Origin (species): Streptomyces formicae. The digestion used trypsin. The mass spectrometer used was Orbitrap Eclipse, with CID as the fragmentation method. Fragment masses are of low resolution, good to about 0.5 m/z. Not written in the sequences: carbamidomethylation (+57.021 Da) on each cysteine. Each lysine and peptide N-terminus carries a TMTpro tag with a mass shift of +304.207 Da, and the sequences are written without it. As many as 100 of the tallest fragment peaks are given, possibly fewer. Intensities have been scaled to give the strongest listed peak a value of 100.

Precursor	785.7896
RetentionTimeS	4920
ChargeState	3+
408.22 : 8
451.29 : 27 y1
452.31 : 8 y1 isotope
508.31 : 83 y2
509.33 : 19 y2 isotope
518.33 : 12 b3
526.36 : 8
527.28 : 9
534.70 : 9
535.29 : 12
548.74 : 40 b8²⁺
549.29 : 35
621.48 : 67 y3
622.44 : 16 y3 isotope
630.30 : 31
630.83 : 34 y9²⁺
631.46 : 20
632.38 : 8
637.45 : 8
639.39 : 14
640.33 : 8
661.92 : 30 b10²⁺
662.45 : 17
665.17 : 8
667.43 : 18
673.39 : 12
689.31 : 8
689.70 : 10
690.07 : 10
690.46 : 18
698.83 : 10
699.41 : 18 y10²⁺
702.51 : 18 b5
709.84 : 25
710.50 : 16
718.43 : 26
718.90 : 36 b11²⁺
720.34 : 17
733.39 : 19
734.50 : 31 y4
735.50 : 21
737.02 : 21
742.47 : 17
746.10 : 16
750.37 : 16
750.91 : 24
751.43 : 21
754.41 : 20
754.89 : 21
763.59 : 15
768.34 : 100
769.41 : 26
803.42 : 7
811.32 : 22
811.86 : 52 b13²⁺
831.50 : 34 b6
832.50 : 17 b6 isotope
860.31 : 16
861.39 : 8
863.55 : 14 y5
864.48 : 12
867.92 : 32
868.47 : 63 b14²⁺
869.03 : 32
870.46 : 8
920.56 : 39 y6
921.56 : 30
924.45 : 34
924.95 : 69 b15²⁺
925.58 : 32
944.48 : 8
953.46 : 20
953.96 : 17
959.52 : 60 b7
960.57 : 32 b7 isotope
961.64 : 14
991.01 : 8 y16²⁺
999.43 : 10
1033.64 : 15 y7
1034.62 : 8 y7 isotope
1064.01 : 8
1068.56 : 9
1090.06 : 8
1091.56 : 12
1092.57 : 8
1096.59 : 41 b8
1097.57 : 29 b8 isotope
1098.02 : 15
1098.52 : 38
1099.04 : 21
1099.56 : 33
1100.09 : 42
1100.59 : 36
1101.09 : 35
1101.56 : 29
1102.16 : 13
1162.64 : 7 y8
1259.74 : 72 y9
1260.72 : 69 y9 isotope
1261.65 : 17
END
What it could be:
- AAALAEQHPELGELLGK: secure, 99%
Modifications: only the fixed ones
Mass error: +0.6 ppm
Share of listed intensity explained: 45%
Source protein: Transcription-repair-coupling factor (mfd, A0A291QA05)